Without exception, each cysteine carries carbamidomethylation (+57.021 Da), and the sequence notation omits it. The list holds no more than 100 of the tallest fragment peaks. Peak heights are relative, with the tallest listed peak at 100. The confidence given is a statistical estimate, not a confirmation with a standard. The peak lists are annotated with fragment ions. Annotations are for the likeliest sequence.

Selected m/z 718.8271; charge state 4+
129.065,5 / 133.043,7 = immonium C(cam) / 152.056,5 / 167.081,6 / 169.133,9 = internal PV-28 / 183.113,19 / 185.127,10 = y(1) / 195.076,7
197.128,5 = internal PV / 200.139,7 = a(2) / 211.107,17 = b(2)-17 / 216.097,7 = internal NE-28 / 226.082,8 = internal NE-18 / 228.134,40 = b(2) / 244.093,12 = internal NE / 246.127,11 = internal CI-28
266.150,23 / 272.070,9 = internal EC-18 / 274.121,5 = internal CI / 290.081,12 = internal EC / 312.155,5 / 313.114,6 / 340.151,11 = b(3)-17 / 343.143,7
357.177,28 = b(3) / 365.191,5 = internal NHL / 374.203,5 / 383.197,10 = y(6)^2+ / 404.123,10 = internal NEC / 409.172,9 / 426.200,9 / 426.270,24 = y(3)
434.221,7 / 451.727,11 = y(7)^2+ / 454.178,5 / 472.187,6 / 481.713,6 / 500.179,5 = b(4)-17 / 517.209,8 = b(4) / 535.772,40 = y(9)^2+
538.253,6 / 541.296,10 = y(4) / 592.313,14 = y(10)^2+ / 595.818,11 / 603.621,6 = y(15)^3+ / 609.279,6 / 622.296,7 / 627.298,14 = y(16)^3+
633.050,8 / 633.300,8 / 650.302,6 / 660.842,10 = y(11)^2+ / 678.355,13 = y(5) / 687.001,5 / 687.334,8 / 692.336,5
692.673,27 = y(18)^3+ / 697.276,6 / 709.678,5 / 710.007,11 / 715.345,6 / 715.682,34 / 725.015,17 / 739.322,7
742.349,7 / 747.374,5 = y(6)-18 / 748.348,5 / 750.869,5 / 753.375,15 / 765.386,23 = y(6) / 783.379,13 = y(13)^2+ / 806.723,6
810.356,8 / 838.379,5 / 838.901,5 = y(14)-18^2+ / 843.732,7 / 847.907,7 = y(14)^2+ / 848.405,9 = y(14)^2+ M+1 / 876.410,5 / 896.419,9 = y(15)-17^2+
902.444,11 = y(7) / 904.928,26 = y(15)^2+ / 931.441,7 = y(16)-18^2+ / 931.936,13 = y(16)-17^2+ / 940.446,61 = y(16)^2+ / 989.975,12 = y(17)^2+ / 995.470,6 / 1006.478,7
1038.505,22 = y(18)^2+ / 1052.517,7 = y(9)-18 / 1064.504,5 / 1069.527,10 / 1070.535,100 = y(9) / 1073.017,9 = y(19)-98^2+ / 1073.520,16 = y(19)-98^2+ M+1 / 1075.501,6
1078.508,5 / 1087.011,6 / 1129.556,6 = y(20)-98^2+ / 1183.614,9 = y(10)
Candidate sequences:
* LNECIS(+79.97)PVANEMNHLPAHSHDLQR(+10.01) [0.99]
Modifications: phosphorylation on S6 and a heavy SILAC label on R24 | Share of listed intensity explained: 66% | Bonds covered: 18 of 23 | Order taken from the database: L1-N2, I5-S6, M12-N13, P16-A17, L22-Q23

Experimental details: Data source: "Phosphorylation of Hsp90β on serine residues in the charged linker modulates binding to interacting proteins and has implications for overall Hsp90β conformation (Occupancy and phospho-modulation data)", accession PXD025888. Origin (species): Homo sapiens. Spectra from Orbitrap Fusion.